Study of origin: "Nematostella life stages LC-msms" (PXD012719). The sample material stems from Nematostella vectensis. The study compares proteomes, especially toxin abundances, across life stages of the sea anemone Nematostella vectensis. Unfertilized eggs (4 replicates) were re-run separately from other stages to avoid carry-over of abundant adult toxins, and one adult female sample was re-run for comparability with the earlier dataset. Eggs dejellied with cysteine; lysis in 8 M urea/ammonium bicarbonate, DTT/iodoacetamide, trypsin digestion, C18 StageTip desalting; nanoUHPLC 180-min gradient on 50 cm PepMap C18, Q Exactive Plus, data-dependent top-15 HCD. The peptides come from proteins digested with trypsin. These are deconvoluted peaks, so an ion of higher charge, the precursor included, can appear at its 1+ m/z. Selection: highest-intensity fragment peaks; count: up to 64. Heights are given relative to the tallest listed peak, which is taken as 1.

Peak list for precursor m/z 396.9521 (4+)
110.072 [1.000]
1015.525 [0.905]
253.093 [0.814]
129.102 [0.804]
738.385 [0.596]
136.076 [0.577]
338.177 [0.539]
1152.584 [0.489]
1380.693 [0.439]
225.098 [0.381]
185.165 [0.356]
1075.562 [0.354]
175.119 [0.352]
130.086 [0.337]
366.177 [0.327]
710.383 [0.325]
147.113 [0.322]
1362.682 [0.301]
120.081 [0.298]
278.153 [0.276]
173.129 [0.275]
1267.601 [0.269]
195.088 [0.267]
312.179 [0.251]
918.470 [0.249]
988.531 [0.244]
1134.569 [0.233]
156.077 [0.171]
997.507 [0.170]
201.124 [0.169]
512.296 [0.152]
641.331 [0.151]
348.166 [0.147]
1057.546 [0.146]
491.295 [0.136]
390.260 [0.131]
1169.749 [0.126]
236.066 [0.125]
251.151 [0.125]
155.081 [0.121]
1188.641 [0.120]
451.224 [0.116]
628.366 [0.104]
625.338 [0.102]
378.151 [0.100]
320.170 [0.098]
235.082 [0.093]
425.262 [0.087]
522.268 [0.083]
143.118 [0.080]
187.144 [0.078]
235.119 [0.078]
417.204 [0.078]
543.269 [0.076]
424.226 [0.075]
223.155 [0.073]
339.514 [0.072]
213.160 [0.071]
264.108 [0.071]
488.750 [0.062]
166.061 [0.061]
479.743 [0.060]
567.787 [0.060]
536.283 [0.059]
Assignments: 175.119 y1; 312.179 y2; 425.262 y3; 201.124 b2; 738.385 y6-H2O; 173.129 a2; 110.072 H immonium
Putative peptide: LSPVAMETAEMLHR - good, 90%
Mods: none
Monoisotopic mass: 1583.7800 Da
Matched intensity: 18%
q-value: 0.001
Neutral mass: 1583.779 Da
Order not shown by the fragments: L1-S2, P3-M11